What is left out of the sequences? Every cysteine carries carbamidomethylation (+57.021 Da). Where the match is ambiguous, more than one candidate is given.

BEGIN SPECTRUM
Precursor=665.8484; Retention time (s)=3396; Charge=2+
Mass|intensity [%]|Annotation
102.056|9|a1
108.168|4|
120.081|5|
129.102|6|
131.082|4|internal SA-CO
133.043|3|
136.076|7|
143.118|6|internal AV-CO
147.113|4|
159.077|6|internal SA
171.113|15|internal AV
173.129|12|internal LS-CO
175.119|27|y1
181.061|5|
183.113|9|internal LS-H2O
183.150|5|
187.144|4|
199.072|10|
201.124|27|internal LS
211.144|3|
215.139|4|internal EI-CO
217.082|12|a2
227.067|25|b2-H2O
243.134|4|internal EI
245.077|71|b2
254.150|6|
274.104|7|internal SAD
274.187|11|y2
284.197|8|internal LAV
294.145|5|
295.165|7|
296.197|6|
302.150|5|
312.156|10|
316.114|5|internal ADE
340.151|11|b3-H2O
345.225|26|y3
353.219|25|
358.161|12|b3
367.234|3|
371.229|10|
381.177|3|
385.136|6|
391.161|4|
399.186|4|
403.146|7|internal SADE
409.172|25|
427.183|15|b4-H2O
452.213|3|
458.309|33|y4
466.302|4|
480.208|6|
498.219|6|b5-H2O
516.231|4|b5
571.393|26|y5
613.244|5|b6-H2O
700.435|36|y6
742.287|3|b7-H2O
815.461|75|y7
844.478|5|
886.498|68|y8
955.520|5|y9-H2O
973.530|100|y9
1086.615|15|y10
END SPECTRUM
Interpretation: EDLSADEILAVR
Estimated confidence: 99%
Monoisotopic mass: 1329.6776 Da
Error: +3.5 ppm
Bonds covered: 10 of 11
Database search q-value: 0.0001
Neutral mass: 1329.682 Da
Order taken from the database: E1-D2

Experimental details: The sample under study is from Actinia fragacea. Conditions of this sample: extract: SDT buffer protein extract, trypsin digest. The protease used was trypsin. The peptide ions were fragmented by HCD; the mass spectrometer was Q Exactive HF.